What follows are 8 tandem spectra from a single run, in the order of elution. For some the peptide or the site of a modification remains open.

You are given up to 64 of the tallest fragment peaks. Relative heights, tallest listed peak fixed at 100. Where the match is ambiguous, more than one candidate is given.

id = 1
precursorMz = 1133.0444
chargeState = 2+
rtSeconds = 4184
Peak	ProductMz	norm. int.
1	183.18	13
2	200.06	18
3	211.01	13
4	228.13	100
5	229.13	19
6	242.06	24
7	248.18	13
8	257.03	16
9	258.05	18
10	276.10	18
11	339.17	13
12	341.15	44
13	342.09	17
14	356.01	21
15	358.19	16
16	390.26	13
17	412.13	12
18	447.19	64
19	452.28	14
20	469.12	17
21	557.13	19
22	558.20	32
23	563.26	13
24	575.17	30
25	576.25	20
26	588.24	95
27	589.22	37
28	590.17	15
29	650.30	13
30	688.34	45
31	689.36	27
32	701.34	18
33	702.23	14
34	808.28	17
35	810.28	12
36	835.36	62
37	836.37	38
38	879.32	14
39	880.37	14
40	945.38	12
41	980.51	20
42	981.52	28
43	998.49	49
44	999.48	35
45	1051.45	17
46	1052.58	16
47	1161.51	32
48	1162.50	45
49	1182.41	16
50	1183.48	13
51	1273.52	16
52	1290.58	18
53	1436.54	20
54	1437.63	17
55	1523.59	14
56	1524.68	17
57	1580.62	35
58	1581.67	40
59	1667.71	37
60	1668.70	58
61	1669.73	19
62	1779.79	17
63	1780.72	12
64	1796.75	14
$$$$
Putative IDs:
  LNLQQSGSFQ(+0.98)YYFLQGNEK	60%
  LNLQQSGSFQYYFLQ(+0.98)GNEK	20%
  other	20%
The fragments leave the site open.
Precursor neutral mass: 2264.074 Da
What each peak is, taking the likeliest candidate:
- 200.06: a2
- 211.01: b2-NH3
- 228.13: b2
- 258.05: y2-H2O
- 276.10: y2
- 341.15: b3
- 390.26: y3
- 447.19: y4
- 452.28: b4-NH3
- 469.12: b4
- 557.13: y5-H2O
- 558.20: y5-NH3
- 575.17: y5
- 688.34: y6
- 810.28: b8-H2O
- 835.36: y7
- 836.37: y7 M+1
- 980.51: y8-H2O
- 998.49: y8
- 999.48: y8 M+1
- 1161.51: y9
- 1273.52: y10-NH3
- 1290.58: y10
- 1437.63: y11
- 1524.68: y12
- 1581.67: y13
- 1668.70: y14
- 1669.73: y14 M+1
- 1779.79: y15-NH3
- 1780.72: y15-NH3 M+1
- 1796.75: y15

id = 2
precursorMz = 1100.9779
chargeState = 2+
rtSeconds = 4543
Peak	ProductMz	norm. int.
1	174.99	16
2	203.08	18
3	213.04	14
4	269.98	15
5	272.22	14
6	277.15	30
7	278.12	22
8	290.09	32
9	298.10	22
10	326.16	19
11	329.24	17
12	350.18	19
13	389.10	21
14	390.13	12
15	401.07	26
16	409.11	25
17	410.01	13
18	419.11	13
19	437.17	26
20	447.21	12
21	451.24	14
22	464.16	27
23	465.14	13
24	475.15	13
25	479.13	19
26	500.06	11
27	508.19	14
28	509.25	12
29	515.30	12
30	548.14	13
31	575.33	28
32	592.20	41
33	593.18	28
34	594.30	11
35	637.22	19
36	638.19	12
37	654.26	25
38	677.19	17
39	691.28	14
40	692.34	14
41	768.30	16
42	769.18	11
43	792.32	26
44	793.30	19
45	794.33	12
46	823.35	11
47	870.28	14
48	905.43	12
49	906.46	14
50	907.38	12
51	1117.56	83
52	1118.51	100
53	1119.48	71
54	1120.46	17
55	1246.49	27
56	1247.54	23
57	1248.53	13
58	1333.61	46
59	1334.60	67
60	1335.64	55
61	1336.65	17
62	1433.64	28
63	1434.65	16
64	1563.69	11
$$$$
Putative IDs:
  AMFEC(+57.02)EVSEPDITVQ(+0.98)WMK	75%
  other	25%
Precursor neutral mass: 2199.941 Da
What each peak is:
- 174.99: a2
- 203.08: b2
- 278.12: y2
- 350.18: b3
- 447.21: y3-NH3
- 451.24: a4
- 464.16: y3
- 479.13: b4
- 593.18: y4
- 594.30: y4 M+1
- 692.34: y5
- 768.30: b6
- 793.30: y6
- 794.33: y6 M+1
- 906.46: y7
- 1118.51: y9
- 1119.48: y9 M+1
- 1247.54: y10
- 1248.53: y10 M+1
- 1334.60: y11
- 1335.64: y11 M+1
- 1433.64: y12
- 1434.65: y12 M+1

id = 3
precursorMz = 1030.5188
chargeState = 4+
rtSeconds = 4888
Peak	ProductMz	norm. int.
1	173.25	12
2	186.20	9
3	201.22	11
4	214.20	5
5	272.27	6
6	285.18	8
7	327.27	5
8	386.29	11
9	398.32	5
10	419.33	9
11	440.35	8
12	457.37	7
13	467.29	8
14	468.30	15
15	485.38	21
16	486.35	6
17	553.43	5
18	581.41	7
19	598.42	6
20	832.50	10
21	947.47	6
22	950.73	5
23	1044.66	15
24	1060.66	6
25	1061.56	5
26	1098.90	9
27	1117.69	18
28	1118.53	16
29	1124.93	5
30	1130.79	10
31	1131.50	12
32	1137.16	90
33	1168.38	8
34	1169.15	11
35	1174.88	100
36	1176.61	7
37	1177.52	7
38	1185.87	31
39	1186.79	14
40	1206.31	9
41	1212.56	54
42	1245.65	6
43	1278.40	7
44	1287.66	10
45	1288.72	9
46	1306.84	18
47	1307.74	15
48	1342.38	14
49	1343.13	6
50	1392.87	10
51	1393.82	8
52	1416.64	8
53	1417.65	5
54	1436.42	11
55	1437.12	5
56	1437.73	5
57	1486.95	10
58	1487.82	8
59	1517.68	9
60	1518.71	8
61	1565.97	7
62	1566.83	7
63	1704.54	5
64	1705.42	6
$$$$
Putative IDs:
  SLANVILGGYGTTSTAGGKPMEISGTHTEINLDNAIDMIR with an M+1 precursor	85%
  other	15%
Matched intensity: 55% | Backbone bonds with an ion: 23 of 39 | Taxon: Homo sapiens | Precursor neutral mass: 4118.046 Da (M+1 peak)
What each peak is:
- 173.25: a2
- 201.22: b2
- 272.27: b3
- 386.29: b4
- 419.33: y3
- 457.37: a5
- 467.29: b5-H2O
- 468.30: b5-NH3
- 485.38: b5
- 486.35: b5 M+1
- 581.41: b6-NH3
- 598.42: b6
- 832.50: y7
- 947.47: y8
- 950.73: y17^2
- 1044.66: b22-H2O^2 or y30^3
- 1060.66: y9
- 1098.90: y31^3
- 1117.69: y32^3
- 1137.16: y20^2
- 1176.61: y21-H2O^2
- 1185.87: y21^2
- 1206.31: y35-H2O^3 or y35-NH3^3
- 1278.40: y23^2
- 1287.66: y11
- 1288.72: y11 M+1
- 1306.84: y24^2 or y38^3
- 1342.38: y25^2
- 1392.87: y26^2
- 1436.42: y27^2
- 1486.95: y28^2
- 1517.68: y13
- 1518.71: y13 M+1
- 1565.97: y30^2
- 1704.54: y33^2

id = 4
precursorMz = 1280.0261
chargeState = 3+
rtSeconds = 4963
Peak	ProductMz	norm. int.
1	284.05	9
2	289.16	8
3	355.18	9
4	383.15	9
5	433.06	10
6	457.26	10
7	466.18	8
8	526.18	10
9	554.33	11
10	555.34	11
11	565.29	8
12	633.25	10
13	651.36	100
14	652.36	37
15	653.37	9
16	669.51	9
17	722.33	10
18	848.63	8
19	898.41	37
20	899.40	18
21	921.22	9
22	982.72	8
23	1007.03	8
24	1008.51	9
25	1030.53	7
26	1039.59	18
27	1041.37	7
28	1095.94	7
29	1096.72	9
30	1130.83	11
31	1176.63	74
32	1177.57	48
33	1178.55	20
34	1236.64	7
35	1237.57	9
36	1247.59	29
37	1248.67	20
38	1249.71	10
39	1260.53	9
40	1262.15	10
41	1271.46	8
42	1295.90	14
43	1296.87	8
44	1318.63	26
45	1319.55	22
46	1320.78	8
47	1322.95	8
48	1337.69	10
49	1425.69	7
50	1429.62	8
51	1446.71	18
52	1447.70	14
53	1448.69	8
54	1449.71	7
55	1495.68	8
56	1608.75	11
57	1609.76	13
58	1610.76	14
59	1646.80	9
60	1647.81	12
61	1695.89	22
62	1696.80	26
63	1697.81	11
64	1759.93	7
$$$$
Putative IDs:
  YRLPPGVDPAAVTSALSPEGVLSIQAAPASAQAPPPAAAK with an M+1 precursor	90%
Matched intensity: 73% | Backbone bonds with an ion: 19 of 39 | Taxon: Homo sapiens | Precursor neutral mass: 3837.056 Da (M+1 peak)
What each peak is:
- 289.16: y3
- 433.06: b3
- 457.26: y5
- 554.33: y6
- 633.25: y7-H2O
- 651.36: y7
- 652.36: y7 M+1
- 669.51: b13^2
- 722.33: y8
- 848.63: b17^2
- 898.41: b8
- 899.40: b8 M+1
- 1008.51: y11
- 1030.53: b21-H2O^2
- 1039.59: b21^2
- 1095.94: b22^2
- 1176.63: y13
- 1177.57: y13 M+1
- 1236.64: b12
- 1247.59: y14
- 1248.67: y14 M+1
- 1260.53: b25^2
- 1295.90: b26^2
- 1318.63: y15
- 1319.55: y15 M+1
- 1337.69: b13
- 1429.62: y16-NH3
- 1446.71: y16
- 1447.70: y16 M+1
- 1495.68: b15
- 1608.75: b16
- 1609.76: b16 M+1
- 1646.80: y18
- 1695.89: b17
- 1696.80: b17 M+1
- 1759.93: y19

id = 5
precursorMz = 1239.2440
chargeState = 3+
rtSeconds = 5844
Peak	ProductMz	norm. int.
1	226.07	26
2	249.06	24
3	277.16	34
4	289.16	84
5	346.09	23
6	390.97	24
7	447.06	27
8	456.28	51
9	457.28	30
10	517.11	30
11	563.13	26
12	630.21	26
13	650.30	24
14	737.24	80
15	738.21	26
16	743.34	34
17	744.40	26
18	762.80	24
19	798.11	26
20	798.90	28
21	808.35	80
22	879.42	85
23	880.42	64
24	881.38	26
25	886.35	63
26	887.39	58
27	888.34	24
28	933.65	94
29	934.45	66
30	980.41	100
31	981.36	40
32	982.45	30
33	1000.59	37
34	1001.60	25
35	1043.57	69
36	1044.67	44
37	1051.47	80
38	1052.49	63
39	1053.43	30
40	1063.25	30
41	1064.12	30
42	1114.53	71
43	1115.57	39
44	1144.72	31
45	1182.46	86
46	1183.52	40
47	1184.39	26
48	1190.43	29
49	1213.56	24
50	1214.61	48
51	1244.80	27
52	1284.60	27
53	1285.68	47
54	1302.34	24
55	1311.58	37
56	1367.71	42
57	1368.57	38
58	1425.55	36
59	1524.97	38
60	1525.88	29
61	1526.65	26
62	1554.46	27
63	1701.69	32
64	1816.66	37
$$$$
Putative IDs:
  FEC(+57.02)TESEVMNSLYSGDPQDQLAVAYHLIIDNR with an M+1 precursor	55%
  FEC(+57.02)TESEVMN(+0.98)SLYSGDPQDQLAVAYHLIIDNR	40%
The extra dalton could be deamidation or an isotope peak.
Taxon: Homo sapiens | Precursor neutral mass: 3714.710 Da (M+1 peak)
What each peak is, taking the likeliest candidate:
- 249.06: a2
- 277.16: b2
- 289.16: y2
- 517.11: y4
- 630.21: y5
- 743.34: y6
- 933.65: y16^2
- 1043.57: y8
- 1044.67: y8 M+1
- 1063.25: y19^2
- 1114.53: y9
- 1115.57: y9 M+1
- 1144.72: y20^2
- 1213.56: y10
- 1244.80: y22^2
- 1284.60: y11
- 1524.97: y27^2

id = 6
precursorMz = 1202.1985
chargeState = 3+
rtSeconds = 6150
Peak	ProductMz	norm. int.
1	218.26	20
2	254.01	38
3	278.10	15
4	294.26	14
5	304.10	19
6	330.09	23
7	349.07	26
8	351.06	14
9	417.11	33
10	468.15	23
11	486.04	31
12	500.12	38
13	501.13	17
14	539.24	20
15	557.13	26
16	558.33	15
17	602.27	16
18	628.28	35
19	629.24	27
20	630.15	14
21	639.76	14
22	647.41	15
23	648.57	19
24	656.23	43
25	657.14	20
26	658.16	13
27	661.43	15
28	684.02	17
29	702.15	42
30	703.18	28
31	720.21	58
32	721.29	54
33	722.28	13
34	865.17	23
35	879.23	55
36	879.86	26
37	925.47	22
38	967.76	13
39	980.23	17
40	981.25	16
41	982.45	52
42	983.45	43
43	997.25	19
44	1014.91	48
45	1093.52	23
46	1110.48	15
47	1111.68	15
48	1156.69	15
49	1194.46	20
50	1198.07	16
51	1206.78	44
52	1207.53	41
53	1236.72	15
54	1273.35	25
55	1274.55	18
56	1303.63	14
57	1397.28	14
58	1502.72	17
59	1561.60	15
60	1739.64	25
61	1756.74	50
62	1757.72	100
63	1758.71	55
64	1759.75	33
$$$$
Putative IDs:
  C(+39.99)WSSDTYNPVPGVMDGVPSANNYQGGFGTTLMAK	40%
  other	60%
Precursor neutral mass: 3603.574 Da
What each peak is:
- 330.09: b2
- 349.07: y3
- 417.11: b3
- 486.04: b4-H2O
- 702.15: b6-H2O
- 720.21: b6
- 721.29: y7
- 722.28: y7 M+1
- 865.17: b7-H2O
- 879.23: y17^2
- 925.47: y9
- 980.23: b8-NH3
- 982.45: y10
- 997.25: b8
- 1014.91: y20^2
- 1093.52: y11-NH3
- 1110.48: y11
- 1206.78: y24^2
- 1273.35: b11-NH3
- 1274.55: b11-NH3 M+1
- 1756.74: y17

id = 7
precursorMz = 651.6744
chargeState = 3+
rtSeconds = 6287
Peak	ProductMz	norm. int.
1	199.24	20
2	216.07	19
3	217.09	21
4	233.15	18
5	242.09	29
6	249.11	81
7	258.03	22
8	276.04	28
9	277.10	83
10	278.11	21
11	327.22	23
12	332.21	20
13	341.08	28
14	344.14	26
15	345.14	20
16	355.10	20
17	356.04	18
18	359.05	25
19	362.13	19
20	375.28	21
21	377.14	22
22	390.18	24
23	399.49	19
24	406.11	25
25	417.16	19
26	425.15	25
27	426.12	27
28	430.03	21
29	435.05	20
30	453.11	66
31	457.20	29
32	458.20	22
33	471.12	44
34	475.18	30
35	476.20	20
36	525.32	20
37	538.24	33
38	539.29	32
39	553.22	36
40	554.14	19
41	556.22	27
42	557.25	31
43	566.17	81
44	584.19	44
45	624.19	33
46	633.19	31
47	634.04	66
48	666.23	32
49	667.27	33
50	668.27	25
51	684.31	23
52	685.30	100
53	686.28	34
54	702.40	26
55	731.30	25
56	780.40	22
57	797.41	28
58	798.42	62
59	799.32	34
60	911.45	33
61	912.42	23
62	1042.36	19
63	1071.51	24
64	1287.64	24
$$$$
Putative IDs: no confident match
Precursor neutral mass: 1952.001 Da

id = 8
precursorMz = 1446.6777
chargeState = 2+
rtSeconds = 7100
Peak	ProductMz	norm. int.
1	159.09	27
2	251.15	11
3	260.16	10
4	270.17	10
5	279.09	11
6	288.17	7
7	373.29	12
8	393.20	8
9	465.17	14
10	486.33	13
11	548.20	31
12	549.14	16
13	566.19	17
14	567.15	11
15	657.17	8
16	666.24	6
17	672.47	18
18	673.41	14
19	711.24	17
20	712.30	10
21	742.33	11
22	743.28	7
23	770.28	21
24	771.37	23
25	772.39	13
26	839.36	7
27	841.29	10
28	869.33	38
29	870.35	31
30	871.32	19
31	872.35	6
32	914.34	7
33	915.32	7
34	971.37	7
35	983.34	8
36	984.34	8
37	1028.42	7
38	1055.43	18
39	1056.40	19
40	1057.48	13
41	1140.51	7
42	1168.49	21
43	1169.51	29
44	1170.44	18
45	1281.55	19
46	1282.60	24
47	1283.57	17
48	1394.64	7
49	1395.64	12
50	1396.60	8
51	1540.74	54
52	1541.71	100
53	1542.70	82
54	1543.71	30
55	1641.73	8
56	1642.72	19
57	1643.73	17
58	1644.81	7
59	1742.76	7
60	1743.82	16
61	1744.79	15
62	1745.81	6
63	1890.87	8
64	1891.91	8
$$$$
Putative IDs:
  DYWTYQGSFTTPPCEECIVWLLLK	99%
Matched intensity: 33% | Backbone bonds with an ion: 10 of 23 | Taxon: Homo sapiens | Precursor neutral mass: 2891.341 Da
What each peak is:
- 159.09: Imm-W
- 251.15: a2
- 260.16: y2
- 279.09: b2
- 373.29: y3
- 465.17: b3
- 486.33: y4
- 548.20: b4-H2O
- 566.19: b4
- 672.47: y5
- 711.24: b5-H2O
- 712.30: b5-H2O M+1
- 771.37: y6
- 772.39: y6 M+1
- 839.36: b6-H2O
- 914.34: b7
- 983.34: b8-H2O
- 1542.70: y13
- 1543.71: y13 M+1

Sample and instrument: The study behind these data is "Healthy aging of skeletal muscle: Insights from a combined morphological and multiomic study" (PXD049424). The sample under study is from Homo sapiens. Sample conditions: material: skeletal muscle biopsy; clinical group: healthy (no neuromuscular disorder); extract: whole tissue protein lysate, tryptic digest. Proteolysis was carried out with trypsin. Fragmentation by HCD; spectra measured on Orbitrap Fusion Lumos. The fragment scans are low resolution (about ±0.5 m/z).